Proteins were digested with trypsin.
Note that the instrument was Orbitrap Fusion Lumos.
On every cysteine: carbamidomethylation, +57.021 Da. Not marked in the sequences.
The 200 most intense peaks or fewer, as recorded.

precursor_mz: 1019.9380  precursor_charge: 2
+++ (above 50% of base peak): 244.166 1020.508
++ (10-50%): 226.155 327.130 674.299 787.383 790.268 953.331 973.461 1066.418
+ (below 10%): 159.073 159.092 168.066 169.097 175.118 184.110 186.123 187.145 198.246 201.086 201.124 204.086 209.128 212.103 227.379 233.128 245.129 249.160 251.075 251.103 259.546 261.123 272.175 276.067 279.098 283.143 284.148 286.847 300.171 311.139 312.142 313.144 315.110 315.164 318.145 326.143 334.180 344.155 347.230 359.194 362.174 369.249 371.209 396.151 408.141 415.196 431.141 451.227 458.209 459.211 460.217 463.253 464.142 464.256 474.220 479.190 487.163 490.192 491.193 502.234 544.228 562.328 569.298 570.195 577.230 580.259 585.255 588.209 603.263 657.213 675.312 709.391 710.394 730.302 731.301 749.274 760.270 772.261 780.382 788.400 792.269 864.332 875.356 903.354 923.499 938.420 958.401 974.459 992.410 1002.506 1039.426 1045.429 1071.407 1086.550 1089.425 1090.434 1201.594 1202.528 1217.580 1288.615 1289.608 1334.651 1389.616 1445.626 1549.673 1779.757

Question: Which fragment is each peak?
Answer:
y2+: 244.166
int PGGD: 327.130
y8+: 973.461
y6+: 674.299
b9+: 953.331
y7+: 787.383
y2-H2O+: 226.155
b10+: 1066.418
a2+: 233.128
b5+: 490.192
y5+: 603.263
y4+: 474.220
Imm-W: 159.092
b2+: 261.123
int PGG: 212.103
y11+: 1288.615
int IW-CO: 272.175
y9+: 1086.550
int IW: 300.171
int DCTS: 464.142
b3+: 318.145
int PGGDC: 487.163
y3+: 359.194
y5-H2O+: 585.255
y13+: 1549.673
int SDIW: 502.234
int PGGDCT: 588.209
y11+ isotope: 1289.608
int AEDD: 431.141
y17++: 938.420
int AE: 201.086
int DIW: 415.196
int WLA: 371.209
int DC: 276.067
y8+ isotope: 974.459
b5+ isotope: 491.193

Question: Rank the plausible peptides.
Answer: YPGGDCTSDIWLAEDDPK
Est. probability: 0.99
Not ruled out: none found

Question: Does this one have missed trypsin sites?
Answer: Zero.

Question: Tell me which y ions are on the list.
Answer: y2, y3, y4, y5, y6, y7, y8, y9, y11, y13 and y17.

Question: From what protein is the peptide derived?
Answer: Methanethiol oxidase (g.33639, A0A1B6H0Q8, Cuerna arida), residues 468 to 485 (other genes whose proteins hold it: 1).

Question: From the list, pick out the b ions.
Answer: b2, b3, b5, b9 and b10.